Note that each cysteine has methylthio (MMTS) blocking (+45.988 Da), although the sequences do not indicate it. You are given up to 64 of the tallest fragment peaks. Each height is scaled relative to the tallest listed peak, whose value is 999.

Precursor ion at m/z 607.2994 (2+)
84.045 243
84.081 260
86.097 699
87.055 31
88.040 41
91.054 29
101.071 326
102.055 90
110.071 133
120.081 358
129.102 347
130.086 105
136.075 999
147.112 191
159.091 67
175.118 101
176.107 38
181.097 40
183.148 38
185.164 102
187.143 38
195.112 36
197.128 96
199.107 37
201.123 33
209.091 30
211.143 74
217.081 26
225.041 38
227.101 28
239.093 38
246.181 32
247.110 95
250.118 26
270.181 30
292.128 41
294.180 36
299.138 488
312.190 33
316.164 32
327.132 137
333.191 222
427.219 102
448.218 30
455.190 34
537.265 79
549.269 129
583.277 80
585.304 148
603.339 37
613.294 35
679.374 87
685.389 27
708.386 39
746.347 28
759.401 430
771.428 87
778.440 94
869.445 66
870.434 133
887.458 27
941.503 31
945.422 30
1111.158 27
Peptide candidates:
1. YYQPITDWK 99%
Mods: none | Matched intensity: 70% | Precursor neutral mass: 1212.584 Da | Residues the ladder does not order: P4-I5
Peak labels: 84.045 = immonium Q-NH3, 84.081 = immonium K-NH3, 86.097 = immonium L/I, 88.040 = immonium D, 101.071 = immonium Q, 129.102 = y1-H2O, 130.086 = y1-NH3, 136.075 = immonium Y, 147.112 = y1, 159.091 = immonium W, 183.148 = int(PI-CO), 211.143 = int(PI), 217.081 = int(TD), 292.128 = int(YQ), 294.180 = int(PIT-H2O), 299.138 = a2, 312.190 = int(PIT), 316.164 = y2-NH3, 327.132 = b2, 333.191 = y2, 427.219 = int(PITD), 448.218 = y3, 455.190 = b3, 549.269 = y4, 613.294 = int(PITDW), 759.401 = y6, 869.445 = y7-H2O, 870.434 = y7-NH3, 887.458 = y7

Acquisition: Sample from Saccharomyces cerevisiae. The sample: material: whole cell lysate, affinity pulldown eluate; medium: YPD; time: mid-exponential phase. The enzyme used for digestion was trypsin. The instrument used was Q Exactive.